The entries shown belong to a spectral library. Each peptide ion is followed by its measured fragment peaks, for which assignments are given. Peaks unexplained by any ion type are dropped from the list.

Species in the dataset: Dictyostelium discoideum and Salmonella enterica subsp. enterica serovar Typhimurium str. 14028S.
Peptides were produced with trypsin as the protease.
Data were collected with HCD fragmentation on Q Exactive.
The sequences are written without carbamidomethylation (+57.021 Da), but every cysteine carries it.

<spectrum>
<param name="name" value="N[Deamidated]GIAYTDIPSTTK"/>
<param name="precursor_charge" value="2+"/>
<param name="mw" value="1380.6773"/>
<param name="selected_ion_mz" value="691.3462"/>
<mz_array>129.10 130.09 136.07 143.12 145.06 147.11 171.11 173.05 201.12 207.11 229.12 235.11 258.14 268.13 286.14 329.18 357.17 533.29 539.76 646.37 761.39 862.45 1025.51 1096.53</mz_array>
<intensity_array>0.89 0.21 0.65 0.35 0.07 0.28 0.06 0.06 0.33 0.08 0.09 0.07 0.37 0.08 0.26 0.29 0.11 1.00 0.06 0.23 0.12 0.39 0.43 0.30</intensity_array>
<annotation>"y1-H2O" "y1-NH3" "immonium Y" "int GI-CO" "a2" "y1" "int GI" "b2" "int DI-CO" "int AY-CO" "int DI" "int AY" "a3" "b3-H2O" "b3" "a4" "b4" "y5" "y10-H2O++" "y6" "y7" "y8" "y9" "y10"</annotation>
</spectrum>
Probability correct: 0.98